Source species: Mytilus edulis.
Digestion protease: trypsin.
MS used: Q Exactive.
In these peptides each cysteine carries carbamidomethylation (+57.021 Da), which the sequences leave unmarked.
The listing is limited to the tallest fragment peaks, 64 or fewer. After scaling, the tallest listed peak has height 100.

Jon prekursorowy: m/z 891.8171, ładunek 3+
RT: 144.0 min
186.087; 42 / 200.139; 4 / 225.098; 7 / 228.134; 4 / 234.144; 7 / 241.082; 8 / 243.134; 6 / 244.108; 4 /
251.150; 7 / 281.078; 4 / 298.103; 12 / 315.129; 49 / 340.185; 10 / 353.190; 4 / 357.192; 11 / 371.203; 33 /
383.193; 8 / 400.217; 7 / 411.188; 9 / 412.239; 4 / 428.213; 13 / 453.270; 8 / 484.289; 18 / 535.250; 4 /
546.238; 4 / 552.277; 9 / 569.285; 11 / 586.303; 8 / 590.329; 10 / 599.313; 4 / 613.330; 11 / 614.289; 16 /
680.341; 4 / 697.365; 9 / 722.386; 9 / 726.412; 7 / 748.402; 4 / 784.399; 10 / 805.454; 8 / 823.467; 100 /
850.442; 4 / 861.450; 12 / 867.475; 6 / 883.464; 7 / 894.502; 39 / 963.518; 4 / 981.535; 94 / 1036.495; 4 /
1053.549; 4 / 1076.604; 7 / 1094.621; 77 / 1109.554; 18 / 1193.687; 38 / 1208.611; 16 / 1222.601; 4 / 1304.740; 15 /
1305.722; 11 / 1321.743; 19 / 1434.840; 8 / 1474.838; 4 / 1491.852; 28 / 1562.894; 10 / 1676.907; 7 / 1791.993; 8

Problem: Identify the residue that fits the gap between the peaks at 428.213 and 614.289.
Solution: The residue matching the gap of 186.076 is tryptophan (W), residue mass 186.079.

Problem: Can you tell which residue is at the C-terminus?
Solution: Lysine [K].

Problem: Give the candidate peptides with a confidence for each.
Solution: GQELWGLVNNAGLQVISAPLELHSK - 99%

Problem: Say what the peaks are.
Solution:
- 186.087: b2
- 200.139: QV-CO internal
- 225.098: HS internal
- 228.134: QV internal
- 234.144: y2
- 243.134: EL internal
- 244.108: WG internal
- 251.150: LH internal
- 298.103: b3-NH3
- 315.129: b3
- 340.185: PLE internal
- 353.190: y3-H2O
- 357.192: LWG internal
- 371.203: y3
- 400.217: a4
- 411.188: b4-NH3
- 412.239: y7++
- 428.213: b4
- 453.270: PLEL internal
- 484.289: y4
- 590.329: PLELH internal
- 613.330: y5
- 614.289: b5
- 726.412: y6
- 784.399: b7
- 805.454: y7-H2O
- 823.467: y7
- 883.464: b8
- 894.502: y8
- 963.518: y9-H2O
- 981.535: y9
- 1076.604: y10-H2O
- 1094.621: y10
- 1193.687: y11
- 1321.743: y12
- 1434.840: y13
- 1491.852: y14
- 1562.894: y15

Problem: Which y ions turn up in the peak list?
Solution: y2, y3, y4, y5, y6, y7, y8, y9, y10, y11, y12, y13, y14 and y15.

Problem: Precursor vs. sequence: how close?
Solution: Theoretical m/z = 891.8168, thus error = +0.3 ppm.

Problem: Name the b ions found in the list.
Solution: b2, b3, b4, b5, b7 and b8.

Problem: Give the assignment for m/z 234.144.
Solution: m/z 234.144, ion y2, the last 2 residues (SK), charge 1+.